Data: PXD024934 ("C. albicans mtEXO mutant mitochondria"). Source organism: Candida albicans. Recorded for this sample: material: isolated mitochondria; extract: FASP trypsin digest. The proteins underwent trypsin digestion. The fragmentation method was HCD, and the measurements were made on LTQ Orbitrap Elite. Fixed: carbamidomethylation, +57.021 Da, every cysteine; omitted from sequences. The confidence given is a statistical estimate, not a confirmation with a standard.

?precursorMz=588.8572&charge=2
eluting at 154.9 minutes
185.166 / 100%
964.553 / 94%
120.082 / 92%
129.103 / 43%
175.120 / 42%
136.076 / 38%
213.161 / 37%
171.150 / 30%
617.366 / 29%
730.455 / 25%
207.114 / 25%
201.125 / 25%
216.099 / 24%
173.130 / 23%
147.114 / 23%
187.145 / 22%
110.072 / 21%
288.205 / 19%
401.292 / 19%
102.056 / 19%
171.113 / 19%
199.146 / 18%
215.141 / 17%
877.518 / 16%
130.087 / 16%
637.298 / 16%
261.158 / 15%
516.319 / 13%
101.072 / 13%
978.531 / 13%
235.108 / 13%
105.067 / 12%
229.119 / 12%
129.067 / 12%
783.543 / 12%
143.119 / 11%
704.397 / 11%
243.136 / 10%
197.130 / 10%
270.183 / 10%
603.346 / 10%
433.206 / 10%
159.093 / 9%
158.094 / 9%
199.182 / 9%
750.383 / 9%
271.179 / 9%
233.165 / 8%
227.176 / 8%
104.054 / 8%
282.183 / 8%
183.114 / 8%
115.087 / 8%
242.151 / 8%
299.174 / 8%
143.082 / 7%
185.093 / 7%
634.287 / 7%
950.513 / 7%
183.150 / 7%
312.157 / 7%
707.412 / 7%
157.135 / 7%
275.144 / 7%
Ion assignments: {"120.08": "Imm-F", "158.09": "y1-17", "175.12": "y1", "185.17": "a2", "187.15": "int. LT-28", "197.13": "int. LT-18", "199.18": "int. LL-28", "201.13": "int. DL-28", "207.11": "int. SF-28", "213.16": "b2", "215.14": "int. LT", "227.18": "int. LL", "229.12": "int. DL", "235.11": "int. SF", "271.18": "y2-17", "282.18": "b3-18", "288.21": "y2", "401.29": "y3", "516.32": "y4", "617.37": "y5", "730.46": "y6", "877.52": "y7", "964.55": "y8"}
Peptide call: LVSFLTDLLR
Certainty: almost certain
Elemental formula: C55H93N13O15 | Calculated mass: 1175.6914 Da | Precursor mass error: +7.2 ppm | Intensity explained: 54% | Backbone bonds with an ion: 8 of 9